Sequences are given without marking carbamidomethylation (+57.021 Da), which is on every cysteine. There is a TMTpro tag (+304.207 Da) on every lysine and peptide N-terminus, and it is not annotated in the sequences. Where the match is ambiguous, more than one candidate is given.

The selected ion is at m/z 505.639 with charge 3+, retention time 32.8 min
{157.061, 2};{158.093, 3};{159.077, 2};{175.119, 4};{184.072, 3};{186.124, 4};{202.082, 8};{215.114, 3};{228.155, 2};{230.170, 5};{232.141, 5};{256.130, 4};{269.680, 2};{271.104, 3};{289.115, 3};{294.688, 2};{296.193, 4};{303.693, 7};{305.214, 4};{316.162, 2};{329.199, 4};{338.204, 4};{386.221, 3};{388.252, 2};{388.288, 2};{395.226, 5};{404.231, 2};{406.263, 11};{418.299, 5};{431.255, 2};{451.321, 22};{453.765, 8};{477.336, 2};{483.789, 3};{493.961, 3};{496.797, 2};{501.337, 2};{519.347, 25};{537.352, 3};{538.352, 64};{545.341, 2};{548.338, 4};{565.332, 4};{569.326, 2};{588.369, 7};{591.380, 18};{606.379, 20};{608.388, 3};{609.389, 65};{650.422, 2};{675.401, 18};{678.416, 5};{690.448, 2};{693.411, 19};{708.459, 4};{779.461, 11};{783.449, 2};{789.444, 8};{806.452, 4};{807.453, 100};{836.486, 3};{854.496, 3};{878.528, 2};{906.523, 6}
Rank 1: TISSNVASK
Certainty: 0.99
Competing matches: none
Mods: only the fixed ones; Calculated mass: 1513.8961 Da; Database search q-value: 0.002; Neutral mass: 1513.895 Da; Cleavage: one end was not made by the enzyme
Explained peaks:
y1	451.321
y2	538.352
y2^2+	269.680
y3	609.389
y4	708.459
b1	406.263
b2	519.347
b3	606.379
b4	693.411
b5	807.453
b6	906.523
y3-H2O	591.380
y3-H2O^2+	296.193
y4-H2O	690.448
b2-H2O	501.337
b3-H2O	588.369
b4-H2O	675.401
b5-H2O	789.444
a5	779.461
a6	878.528
int. AS	159.077
int. SN-H2O	184.072
int. SN	202.082
int. SSN-H2O	271.104
int. SSN	289.115
tag ion	305.214

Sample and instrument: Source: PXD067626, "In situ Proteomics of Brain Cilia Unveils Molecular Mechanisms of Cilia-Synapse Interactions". Taxon: Mus musculus. Recorded for this sample: extract: streptavidin-enriched biotinylated proteins; fraction: fraction 8. The peptides come from proteins digested with trypsin. Precursor fragmentation: HCD.